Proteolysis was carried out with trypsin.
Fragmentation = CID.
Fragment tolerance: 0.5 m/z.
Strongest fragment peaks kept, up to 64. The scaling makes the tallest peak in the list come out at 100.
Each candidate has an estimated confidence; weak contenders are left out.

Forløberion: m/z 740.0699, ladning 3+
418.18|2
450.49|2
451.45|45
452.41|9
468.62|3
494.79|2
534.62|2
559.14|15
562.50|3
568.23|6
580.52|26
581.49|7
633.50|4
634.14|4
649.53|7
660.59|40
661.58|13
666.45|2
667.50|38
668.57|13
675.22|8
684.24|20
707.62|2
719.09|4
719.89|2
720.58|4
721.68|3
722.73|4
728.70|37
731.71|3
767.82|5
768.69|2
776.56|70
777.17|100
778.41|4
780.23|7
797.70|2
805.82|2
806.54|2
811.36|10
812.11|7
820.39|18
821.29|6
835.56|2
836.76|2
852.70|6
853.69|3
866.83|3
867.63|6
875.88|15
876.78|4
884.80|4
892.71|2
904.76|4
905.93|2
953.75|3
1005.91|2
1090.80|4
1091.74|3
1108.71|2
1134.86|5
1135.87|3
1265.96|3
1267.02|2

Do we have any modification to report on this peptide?
Yep: a TMTpro tag on the N-terminus and a TMTpro tag on K14.

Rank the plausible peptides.
[TMTpro]-ELIPFTEMTNASEK[TMTpro] [very strong, 99%]

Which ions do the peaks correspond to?
y1 (451.45), y1 iso1 (452.41), b7-H2O++ (559.14), y2-H2O (562.50), y2 (580.52), y2 iso1 (581.49), b8++ (633.50), b3 (660.59), b3 iso1 (661.58), y3 (667.50), y3 iso1 (668.57), b9++ (684.24), y4-H2O (720.58), b11++ (776.56), b12-H2O++ (811.36), b12++ (820.39), y5-NH3 (835.56), y5 (852.70), y5 iso1 (853.69), b13-H2O++ (875.88), b5 (904.76), b5 iso1 (905.93), y6 (953.75), b7 (1134.86), b7 iso1 (1135.87), b8 (1265.96), b8 iso1 (1267.02)

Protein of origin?
Probable helicase senataxin (SETX, Q7Z333), residues 895 to 908.

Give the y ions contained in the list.
y1, y2, y3, y5 and y6.

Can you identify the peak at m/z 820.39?
Identity of m/z 820.39: b12++ - the first 12 residues (ELIPFTEMTNAS), charge 2+.

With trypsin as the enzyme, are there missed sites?
None were missed.